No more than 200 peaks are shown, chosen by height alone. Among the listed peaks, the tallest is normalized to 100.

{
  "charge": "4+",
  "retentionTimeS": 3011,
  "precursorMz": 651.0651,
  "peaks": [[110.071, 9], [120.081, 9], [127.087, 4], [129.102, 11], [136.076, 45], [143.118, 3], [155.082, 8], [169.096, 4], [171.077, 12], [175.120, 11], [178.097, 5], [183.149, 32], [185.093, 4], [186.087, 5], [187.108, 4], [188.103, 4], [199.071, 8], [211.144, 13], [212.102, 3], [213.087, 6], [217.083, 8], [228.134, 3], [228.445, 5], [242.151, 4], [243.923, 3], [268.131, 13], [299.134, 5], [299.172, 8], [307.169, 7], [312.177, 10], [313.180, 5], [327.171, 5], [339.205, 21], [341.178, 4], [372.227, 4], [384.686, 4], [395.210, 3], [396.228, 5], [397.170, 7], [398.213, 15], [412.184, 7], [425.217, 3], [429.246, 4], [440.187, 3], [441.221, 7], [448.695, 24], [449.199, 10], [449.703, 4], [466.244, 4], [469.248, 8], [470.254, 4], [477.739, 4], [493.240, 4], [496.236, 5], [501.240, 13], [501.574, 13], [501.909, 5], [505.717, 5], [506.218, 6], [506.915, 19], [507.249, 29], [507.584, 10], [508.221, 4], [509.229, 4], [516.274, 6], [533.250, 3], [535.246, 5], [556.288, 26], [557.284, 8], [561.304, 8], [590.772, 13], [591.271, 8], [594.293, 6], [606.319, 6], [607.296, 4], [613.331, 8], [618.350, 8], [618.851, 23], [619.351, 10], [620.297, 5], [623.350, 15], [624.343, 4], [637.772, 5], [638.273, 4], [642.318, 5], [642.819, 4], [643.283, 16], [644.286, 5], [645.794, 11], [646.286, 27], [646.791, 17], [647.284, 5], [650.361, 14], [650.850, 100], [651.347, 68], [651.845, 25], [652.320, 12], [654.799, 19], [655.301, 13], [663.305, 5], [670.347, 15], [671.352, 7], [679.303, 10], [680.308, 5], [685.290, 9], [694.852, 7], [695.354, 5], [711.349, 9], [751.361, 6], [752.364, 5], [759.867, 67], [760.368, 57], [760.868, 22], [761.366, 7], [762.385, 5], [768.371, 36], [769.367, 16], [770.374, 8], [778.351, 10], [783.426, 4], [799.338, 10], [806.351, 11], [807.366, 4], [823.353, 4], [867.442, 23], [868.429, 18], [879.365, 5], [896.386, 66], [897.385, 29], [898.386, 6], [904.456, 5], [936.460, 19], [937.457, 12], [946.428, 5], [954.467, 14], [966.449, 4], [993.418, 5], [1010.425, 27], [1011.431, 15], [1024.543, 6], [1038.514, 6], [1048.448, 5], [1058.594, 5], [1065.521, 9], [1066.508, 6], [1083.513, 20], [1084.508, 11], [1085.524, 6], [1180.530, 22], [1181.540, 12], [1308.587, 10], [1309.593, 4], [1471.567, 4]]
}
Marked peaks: imm(H) 110.071, imm(F) 120.081, internal VS-H2O 169.096, y_1 175.120, internal PI-CO 183.149, internal SP 185.093, y_4 3+ 186.087, internal VS 187.108, internal SE-H2O 199.071, internal PI 211.144, internal NP 212.102, internal PD 213.087, internal SE 217.083, internal LN 228.134, internal IQ 242.151, internal IQG 299.172, y_2 312.177, y_2 M+1 313.180, b_6 2+ 327.171, internal PIQ 339.205, b_7 2+ 384.686, b_3 398.213, b_8-H2O 2+ 425.217, y_7-NH3 2+ 440.187, y_3 441.221, y_7 2+ 448.695, y_7 2+ M+1 449.199, y_7 2+ M+2 449.703, b_4 469.248, b_4 M+1 470.254, b_9 2+ 477.739, y_8 2+ 505.717, y_8 2+ M+1 506.218, y_13 3+ 506.915, y_13 3+ M+1 507.249, y_13 3+ M+2 507.584, b_10-H2O 2+ 533.250, b_5 556.288, y_10 2+ 590.772, y_10 2+ M+1 591.271, internal PIQGLN 623.350, y_11-H2O 2+ 645.794, y_11-NH3 2+ 646.286, y_11-NH3 2+ M+1 646.791, y_11 2+ 654.799, y_11 2+ M+1 655.301, y_5 685.290, b_13 2+ 711.349, y_13-NH3 2+ 751.361, y_13 2+ 759.867, y_13 2+ M+1 760.368, y_13 2+ M+2 760.868, y_13 2+ M+3 761.366, b_7 768.371, b_7 M+1 769.367, b_7 M+2 770.374, y_6 799.338, b_8 867.442, y_7-NH3 879.365, y_7 896.386, y_7 M+1 897.385, y_7 M+2 898.386, b_9-H2O 936.460, b_9-H2O M+1 937.457, b_9 954.467, y_17-NH3 2+ 966.449, y_8-NH3 993.418, y_8 1010.425, y_8 M+1 1011.431, b_10 1083.513, b_10 M+1 1084.508, y_10 1180.530, y_10 M+1 1181.540, y_11 1308.587, y_11 M+1 1309.593
Proposed sequence: FLHASPDVSEPIQGLNPNEDEHR - very strong, 99%
Elemental formula: C112H169N33O39
Explained intensity: 58%
Organism: Rattus norvegicus
Residues whose order the peaks leave open: F1-H3, P11-I12, G14-L15

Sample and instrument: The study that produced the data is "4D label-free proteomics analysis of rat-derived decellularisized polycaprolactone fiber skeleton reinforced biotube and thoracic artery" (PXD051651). The sample under study is from Rattus norvegicus. Proteins were subjected to digestion with trypsin. Instrument = Orbitrap Fusion; fragmentation = HCD.